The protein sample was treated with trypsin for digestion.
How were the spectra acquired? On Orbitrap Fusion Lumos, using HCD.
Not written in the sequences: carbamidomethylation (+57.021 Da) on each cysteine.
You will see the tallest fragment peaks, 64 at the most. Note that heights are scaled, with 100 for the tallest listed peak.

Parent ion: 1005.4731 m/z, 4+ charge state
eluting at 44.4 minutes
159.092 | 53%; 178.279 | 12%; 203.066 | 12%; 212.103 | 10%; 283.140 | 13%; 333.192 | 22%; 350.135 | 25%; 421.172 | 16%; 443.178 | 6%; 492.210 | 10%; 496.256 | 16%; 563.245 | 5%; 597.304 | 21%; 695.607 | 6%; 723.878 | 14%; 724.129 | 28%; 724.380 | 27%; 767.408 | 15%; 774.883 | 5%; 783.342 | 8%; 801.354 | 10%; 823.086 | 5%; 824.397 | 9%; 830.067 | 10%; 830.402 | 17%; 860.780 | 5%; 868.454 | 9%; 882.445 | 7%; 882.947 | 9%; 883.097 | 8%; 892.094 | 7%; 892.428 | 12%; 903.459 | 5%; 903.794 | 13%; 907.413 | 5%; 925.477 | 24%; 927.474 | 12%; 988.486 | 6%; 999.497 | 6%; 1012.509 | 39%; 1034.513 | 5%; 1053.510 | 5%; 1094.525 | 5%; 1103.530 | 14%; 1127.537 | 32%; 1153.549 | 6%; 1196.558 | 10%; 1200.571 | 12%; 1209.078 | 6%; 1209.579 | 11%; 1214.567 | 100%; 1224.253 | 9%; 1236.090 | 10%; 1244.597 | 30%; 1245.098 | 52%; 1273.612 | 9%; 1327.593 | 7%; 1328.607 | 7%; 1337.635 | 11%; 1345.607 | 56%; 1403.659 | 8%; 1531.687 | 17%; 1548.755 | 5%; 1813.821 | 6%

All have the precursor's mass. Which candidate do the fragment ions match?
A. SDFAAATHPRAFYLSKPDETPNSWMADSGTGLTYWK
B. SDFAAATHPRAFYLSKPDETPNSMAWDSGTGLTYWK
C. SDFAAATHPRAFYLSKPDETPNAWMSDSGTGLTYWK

Option C.

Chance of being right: 0.99
Identified fragments:
333.192  y2
496.256  y3
597.304  y4
767.408  y6
868.454  y7
925.477  y8
1012.509  y9
1127.537  y10
1214.567  y11
1345.607  y12
1531.687  y13
1813.821  y16
907.413  y16++
203.066  b2
350.135  b3
421.172  b4
492.210  b5
563.245  b6
801.354  b8
1548.755  b14
774.883  b14++
882.445  b16++
988.486  b18++
1103.530  b20++
1209.078  b22++
1244.597  b23++
830.067  b23+++
1337.635  b24++
892.094  b24+++
1196.558  y11-H2O
1327.593  y12-H2O
783.342  b8-H2O
1094.525  b20-H2O++
1200.571  b22-NH3++
1236.090  b23-NH3++
212.103  internal-PN
283.140  internal-PNA
443.178  internal-PDET
159.092  imm(W)
830.402  b23+++ 13C
882.947  b16++ 13C
892.428  b24+++ 13C
1209.579  b22++ 13C
1245.098  b23++ 13C
1328.607  y12-H2O 13C